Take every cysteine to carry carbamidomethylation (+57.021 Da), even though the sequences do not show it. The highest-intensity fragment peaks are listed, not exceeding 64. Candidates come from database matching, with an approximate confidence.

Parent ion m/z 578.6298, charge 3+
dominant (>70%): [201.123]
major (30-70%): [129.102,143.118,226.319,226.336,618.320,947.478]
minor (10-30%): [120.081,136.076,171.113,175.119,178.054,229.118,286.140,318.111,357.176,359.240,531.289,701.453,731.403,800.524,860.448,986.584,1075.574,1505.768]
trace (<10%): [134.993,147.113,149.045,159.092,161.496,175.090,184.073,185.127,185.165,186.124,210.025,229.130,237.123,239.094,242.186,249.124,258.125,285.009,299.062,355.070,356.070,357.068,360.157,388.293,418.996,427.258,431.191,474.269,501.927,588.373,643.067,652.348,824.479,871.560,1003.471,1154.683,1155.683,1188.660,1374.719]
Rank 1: DLMADLKSEISGDLAR - high
Theoretical neutral mass: 1732.8665 Da | Mass error: +0.6 ppm | Intensity explained: 49% | Bond coverage: 13 of 15 | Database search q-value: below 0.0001 | Precursor neutral mass: 1732.868 Da | Stretches of unproven order: D1-L2, L14-A15
Assigned peaks: a2 (201.123); y9 (947.478); y6 (618.320); b2 (229.118); internal MAD (318.111); y10 (1075.574); y3 (359.240); internal GDL (286.140); y1 (175.119); y7 (731.403); internal GDLA (357.176); y8 (860.448); y14 (1505.768); y5 (531.289); internal LK (242.186); y13 (1374.719); y11 (1188.660); y12 2+ (652.348); b9 (1003.471); b3 (360.157); y4 (474.269); b4 (431.191); y2-NH3 (229.130); internal LA (185.127)

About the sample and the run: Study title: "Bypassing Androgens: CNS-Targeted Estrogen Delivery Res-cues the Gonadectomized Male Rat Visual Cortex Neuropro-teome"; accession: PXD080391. Sample source (organism): Rattus norvegicus. Peptides were produced with trypsin as the protease. MS instrument: Orbitrap Exploris 480.